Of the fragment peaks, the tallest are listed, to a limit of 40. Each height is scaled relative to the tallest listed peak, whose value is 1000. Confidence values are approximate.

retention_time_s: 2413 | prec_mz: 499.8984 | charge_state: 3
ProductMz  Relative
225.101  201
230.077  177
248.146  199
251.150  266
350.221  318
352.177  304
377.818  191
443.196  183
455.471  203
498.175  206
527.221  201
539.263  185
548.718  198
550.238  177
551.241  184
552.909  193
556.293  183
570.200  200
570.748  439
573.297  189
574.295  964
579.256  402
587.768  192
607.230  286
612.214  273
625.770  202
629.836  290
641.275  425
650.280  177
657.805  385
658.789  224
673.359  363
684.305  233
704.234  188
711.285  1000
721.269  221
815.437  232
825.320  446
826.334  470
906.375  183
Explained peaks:
b6: 711.285
y5: 574.295
b7: 825.320
b10-NH3++: 579.256
y6: 673.359
b10++: 587.768
y4-H2O: 443.196
b8-H2O: 906.375
Possible identities:
- NVHMNDNVLHSAF (likely)

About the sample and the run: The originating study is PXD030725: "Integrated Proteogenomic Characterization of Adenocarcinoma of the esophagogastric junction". The analysed material came from Homo sapiens. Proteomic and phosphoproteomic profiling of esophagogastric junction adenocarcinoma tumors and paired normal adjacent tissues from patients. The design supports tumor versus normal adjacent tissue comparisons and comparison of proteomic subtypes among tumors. Recorded for this sample: material: esophagogastric junction tissue. The proteins underwent trypsin digestion. Data acquired on autoflex.